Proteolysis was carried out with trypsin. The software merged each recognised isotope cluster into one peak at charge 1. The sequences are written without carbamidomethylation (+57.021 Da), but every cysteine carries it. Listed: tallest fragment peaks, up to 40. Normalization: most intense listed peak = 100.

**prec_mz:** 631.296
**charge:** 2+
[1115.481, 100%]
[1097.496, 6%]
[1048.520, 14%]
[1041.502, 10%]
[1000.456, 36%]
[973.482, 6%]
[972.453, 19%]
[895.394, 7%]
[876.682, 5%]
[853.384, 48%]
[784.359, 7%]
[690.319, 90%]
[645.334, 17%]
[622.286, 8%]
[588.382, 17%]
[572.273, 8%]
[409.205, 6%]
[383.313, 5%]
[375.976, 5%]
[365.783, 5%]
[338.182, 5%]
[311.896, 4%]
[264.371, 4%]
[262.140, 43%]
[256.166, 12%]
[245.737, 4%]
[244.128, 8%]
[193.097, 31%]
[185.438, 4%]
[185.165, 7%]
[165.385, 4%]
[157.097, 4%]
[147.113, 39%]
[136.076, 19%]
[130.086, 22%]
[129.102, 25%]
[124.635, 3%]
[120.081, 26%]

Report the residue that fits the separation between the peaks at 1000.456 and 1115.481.
Gap 115.025: aspartate (D), residue mass 115.027.

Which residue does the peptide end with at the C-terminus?
Lysine, K.

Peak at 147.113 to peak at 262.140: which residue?
Gap of 115.027 observed, consistent with residue mass 115.027 for aspartate (D).

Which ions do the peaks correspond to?
1115.481  b9
690.319  b6
853.384  b7
262.140  y2
147.113  y1
1000.456  b8
193.097  a2
120.081  imm F
129.102  y1-H2O
130.086  y1-NH3
972.453  a8
136.076  imm Y
1041.502  y8
572.273  y4
622.286  prec-H2O(2+)
244.128  y2-H2O
784.359  y6
409.205  y3

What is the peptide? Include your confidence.
GYTRPDYFDK [very strong]

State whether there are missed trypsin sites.
No.

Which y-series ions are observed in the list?
y1, y2, y3, y4, y6 and y8.

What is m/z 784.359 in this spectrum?
You are looking at y6 at m/z 784.359, which corresponds to the last 6 residues (PDYFDK), charge 1+.

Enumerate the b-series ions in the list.
b6, b7, b8 and b9.